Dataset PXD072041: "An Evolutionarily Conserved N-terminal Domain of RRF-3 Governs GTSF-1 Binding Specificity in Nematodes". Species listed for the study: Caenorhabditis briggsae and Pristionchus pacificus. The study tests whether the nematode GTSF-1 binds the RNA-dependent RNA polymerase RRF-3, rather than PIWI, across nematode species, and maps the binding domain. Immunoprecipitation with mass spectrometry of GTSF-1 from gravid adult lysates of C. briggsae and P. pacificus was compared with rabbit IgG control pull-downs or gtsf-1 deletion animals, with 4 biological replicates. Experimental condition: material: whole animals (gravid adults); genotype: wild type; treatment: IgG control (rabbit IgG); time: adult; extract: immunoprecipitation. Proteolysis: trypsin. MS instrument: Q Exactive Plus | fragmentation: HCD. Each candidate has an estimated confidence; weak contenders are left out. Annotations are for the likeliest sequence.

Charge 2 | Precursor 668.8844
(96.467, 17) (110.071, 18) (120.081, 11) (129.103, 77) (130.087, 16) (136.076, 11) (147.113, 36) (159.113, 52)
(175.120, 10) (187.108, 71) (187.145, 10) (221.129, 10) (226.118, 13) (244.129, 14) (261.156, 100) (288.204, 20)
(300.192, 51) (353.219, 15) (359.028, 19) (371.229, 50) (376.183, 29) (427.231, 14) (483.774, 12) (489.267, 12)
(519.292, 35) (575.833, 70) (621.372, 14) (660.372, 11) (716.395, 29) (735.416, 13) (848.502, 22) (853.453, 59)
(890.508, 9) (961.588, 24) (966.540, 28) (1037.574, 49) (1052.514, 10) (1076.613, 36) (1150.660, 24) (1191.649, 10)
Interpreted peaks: 147.113 (y1 +K) | 261.156 (y2 +N) | 376.183 (y3 +D) | 489.267 (y4 +I) | 716.395 (y6 +NL) | 853.453 (y7 +H) | 427.231 (y7^2+) | 966.540 (y8 +L) | 483.774 (y8^2+) | 1037.574 (y9 +A) | 519.292 (y9^2+) | 1150.660 (y10 +I) | 575.833 (y10^2+) | 187.108 (b2 +SV) | 300.192 (b3 +I) | 371.229 (b4 +A) | 621.372 (b6 +LH) | 735.416 (b7 +N) | 848.502 (b8 +L) | 961.588 (b9 +I) | 1076.613 (b10 +D) | 129.103 (y1-18) | 130.087 (y1-17) | 244.129 (y2-17) | 353.219 (b4-18) | 159.113 (a2) | 660.372 (precursor-17^2+) | 110.071 (H immonium)
Best candidate: SVIALHNLIDNK
How sure: 0.99
Elemental formula: C59H101N17O18 | Mass error: +2.4 ppm | Matched intensity: 87% | Bonds covered: 10 of 11 | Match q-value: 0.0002 | Protein match: 26S proteasome non-ATPase regulatory subunit 7 (WBGene00113219, A0A2A6BKF4) | Residues: 301-312 | Measured neutral mass: 1335.754 Da | Order taken from the database: S1-V2